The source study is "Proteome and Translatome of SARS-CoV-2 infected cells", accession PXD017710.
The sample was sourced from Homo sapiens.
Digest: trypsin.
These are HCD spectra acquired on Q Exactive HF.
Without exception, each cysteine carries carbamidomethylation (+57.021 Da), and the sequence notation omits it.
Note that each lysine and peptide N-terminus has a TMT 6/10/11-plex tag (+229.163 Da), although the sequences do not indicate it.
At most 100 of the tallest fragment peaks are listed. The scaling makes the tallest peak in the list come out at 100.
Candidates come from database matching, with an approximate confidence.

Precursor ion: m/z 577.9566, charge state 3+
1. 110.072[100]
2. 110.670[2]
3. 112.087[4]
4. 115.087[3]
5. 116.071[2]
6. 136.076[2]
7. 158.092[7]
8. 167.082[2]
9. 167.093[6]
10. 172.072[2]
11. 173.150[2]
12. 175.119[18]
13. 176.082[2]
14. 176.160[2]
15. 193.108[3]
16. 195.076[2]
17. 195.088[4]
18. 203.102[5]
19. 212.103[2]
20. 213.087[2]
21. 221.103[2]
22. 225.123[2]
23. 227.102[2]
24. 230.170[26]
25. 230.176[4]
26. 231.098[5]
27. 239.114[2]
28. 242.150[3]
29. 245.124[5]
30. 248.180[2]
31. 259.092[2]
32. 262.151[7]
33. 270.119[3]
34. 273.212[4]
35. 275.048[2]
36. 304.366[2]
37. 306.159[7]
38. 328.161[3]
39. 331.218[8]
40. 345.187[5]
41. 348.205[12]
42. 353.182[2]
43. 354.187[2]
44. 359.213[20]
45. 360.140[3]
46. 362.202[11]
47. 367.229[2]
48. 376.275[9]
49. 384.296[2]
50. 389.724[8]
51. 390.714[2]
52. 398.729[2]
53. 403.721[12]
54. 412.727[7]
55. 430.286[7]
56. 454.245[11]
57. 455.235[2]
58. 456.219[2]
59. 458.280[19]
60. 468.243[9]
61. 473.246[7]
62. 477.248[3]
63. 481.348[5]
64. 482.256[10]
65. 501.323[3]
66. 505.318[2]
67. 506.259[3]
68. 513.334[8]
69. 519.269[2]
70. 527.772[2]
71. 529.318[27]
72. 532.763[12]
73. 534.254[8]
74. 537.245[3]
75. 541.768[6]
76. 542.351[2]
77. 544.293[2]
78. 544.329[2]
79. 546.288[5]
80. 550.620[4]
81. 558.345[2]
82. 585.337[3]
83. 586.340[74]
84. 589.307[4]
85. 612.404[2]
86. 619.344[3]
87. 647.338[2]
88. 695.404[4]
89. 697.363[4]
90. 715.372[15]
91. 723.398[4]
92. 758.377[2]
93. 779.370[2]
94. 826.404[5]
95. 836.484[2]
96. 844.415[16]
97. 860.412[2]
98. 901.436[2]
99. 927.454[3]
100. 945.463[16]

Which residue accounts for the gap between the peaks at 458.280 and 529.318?
The interval measures 71.038 and matches alanine (A), residue mass 71.037.

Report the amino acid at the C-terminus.
Arginine, i.e. R.

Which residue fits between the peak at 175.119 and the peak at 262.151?
Peak-to-peak difference 87.032; matches serine (S), residue mass 87.032.

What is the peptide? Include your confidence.
EVAGHTEQ[Deamidated]LQM[Oxidation]SR, almost certain

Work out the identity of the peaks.
imm. H at 110.072 | imm. R-NH3 at 112.087 | y1-NH3 at 158.092 | int. GH-CO at 167.093 | y1 at 175.119 | int. GH at 195.088 | int. TE-CO at 203.102 | int. TE-H2O at 213.087 | int. HT-H2O at 221.103 | intact tag at 230.170 | int. TE at 231.098 | int. HT at 239.114 | int. LQ at 242.150 | y2-NH3 at 245.124 | int. EQ[Deamidated] at 259.092 | y2 at 262.151 | a1 at 331.218 | y3-CH4SO at 345.187 | b1 at 359.213 | int. TEQ[Deamidated] at 360.140 | b5 2+ at 362.202 | b6-H2O 2+ at 403.721 | b6 2+ at 412.727 | a2 at 430.286 | b2 at 458.280 | b7-H2O 2+ at 468.243 | y4-CH4SO at 473.246 | b7 2+ at 477.248 | a3 at 501.323 | b3 at 529.318 | b8-H2O 2+ at 532.763 | y4 at 537.245 | b8 2+ at 541.768 | a4 at 558.345 | b4 at 586.340 | b9-H2O 2+ at 589.307 | a5 at 695.404 | y6-CH4SO at 715.372 | b5 at 723.398 | y6 at 779.370 | y7-CH4SO at 844.415 | y8-CH4SO at 945.463

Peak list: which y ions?
y1, y2, y4 and y6.

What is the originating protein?
Keratin, type I cytoskeletal 19 (KRT19, P08727), residues 281 to 293.